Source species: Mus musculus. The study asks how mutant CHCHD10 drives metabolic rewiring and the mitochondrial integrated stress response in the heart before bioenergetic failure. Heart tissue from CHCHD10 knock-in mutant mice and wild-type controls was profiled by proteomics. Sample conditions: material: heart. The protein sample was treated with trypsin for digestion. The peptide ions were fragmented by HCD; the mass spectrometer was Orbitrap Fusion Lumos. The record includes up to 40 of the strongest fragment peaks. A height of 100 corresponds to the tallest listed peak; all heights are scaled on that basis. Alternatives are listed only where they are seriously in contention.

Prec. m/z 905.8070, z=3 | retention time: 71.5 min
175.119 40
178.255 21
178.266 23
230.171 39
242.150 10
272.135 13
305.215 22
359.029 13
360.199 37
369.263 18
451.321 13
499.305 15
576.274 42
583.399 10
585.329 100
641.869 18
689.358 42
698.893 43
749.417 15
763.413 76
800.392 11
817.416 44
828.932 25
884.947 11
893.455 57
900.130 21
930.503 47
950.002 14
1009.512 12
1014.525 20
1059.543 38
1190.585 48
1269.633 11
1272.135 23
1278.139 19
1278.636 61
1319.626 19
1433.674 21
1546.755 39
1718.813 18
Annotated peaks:
175.119,y1 +R
360.199,y3 +AN
576.274,y5 +SQ[+0.9840]
689.358,y6 +L
817.416,y7 +Q
930.503,y8 +I
1059.543,y9 +E
1190.585,y10 +M
1319.626,y11 +E
1433.674,y12 +N
1546.755,y13 +L
1718.813,y15 +GD
369.263,b1^2 +[+304.2071]-K[+304.2071]
499.305,b3^2 +ME
585.329,b5^2 +GD
641.869,b6^2 +L
698.893,b7^2 +N
763.413,b8^2 +E
828.932,b9^2 +M
893.455,b10^2 +E
950.002,b11^2 +I
272.135,y2-NH3
800.392,y7-NH3
884.947,b10-NH3^2
900.130,prec-NH3^3
242.150,internal IQ
305.215,tag ion
Assignment: [+304.2071]-K[+304.2071]MEGDLNEMEIQLSQ[+0.9840]ANR
Estimated probability: 95%
Chemical formula: C101[13C]14H193N27[15N]4O39S2
Share of listed intensity explained: 76%
Cleavages seen: 13 of 17